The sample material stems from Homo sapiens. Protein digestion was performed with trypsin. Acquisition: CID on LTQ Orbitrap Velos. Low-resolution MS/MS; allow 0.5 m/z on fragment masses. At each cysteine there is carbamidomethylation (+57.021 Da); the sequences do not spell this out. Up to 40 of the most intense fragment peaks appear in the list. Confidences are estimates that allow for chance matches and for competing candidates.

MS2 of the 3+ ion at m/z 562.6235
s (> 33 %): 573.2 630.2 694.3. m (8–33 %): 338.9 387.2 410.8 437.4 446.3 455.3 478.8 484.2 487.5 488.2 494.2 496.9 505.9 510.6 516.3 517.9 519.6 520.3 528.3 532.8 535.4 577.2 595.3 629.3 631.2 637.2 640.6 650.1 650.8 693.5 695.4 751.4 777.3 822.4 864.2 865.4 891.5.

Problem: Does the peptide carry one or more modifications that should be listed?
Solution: Yes, it is modified: a heavy SILAC label on R1 and a heavy SILAC label on R14.

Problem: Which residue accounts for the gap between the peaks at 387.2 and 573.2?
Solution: A gap of 186.0 fits tryptophan (W), residue mass 186.1.

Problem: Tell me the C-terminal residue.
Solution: R (arginine).

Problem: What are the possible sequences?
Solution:
- R[Label:13C(6)15N(4)]LDVTVQSFGWSDR[Label:13C(6)15N(4)]	0.99

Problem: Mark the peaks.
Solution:
m/z 387.2: y3
m/z 573.2: y4
m/z 630.2: y5
m/z 777.3: y6
m/z 496.9: y8 2+
m/z 494.2: b4
m/z 595.3: b5
m/z 694.3: b6
m/z 822.4: b7
m/z 455.3: b8 2+
m/z 650.1: b11 2+
m/z 446.3: b8-H2O 2+
m/z 751.4: b13 2+ or y13-H2O 2+
m/z 631.2: y5 M+1
m/z 695.4: b6 M+1

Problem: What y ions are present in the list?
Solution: y3, y4, y5, y6 and y8.

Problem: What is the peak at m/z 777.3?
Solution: m/z 777.3 is identified as y6, representing the last 6 residues (FGWSDR), charge 1+.